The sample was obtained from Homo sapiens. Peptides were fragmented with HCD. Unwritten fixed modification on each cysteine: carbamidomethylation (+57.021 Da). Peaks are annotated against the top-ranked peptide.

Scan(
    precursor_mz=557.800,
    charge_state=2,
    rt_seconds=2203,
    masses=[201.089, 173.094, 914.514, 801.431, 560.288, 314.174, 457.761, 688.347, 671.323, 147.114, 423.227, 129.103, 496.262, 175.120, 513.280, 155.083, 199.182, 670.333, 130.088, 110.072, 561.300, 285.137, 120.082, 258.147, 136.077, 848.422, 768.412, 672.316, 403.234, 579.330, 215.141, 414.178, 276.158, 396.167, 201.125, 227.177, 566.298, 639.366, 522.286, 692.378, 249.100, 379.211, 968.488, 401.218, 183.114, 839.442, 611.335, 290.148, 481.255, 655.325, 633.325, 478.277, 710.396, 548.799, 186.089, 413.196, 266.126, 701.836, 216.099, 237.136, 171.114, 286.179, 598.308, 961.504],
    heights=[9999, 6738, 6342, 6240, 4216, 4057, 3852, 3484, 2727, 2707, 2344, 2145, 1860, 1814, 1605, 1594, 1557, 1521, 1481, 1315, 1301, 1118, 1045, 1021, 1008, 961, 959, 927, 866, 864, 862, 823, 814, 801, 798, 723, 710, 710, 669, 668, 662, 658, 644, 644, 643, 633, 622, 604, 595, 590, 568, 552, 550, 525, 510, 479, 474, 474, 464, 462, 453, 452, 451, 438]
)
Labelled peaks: 147.114 y1 +K; 276.158 y2 +E; 423.227 y3 +F; 560.288 y4 +H; 688.347 y5 +Q; 801.431 y6 +L; 401.218 y6^2; 914.514 y7 +L; 457.761 y7^2; 522.286 y8^2 +E; 201.089 b2 +AE; 314.174 b3 +L; 692.378 b6 +LQH; 839.442 b7 +F; 968.488 b8 +E; 129.103 y1-H2O; 130.088 y1-NH3; 258.147 y2-H2O; 670.333 y5-H2O; 671.323 y5-NH3; 513.280 y8-H2O^2; 173.094 a2; 286.179 a3; 548.799 prec-H2O^2; 199.182 LL-CO internal; 227.177 LL internal; 266.126 QH internal; 285.137 HF internal; 379.211 LQH internal; 396.167 HFE-H2O internal; 413.196 QHF internal; 414.178 HFE internal; 110.072 immonium H; 120.082 immonium F
Proposed peptides:
#1 AELLQHFEK: high
Elemental formula: C51H79N13O15 | Theoretical neutral mass: 1113.5819 Da | Matched intensity: 76% | Bond coverage: 8 of 8 | Protein match: Protein VAC14 homolog (VAC14, Q08AM6) | Location: 749-757 | Taxon: Homo sapiens | Observed mass: 1113.585 Da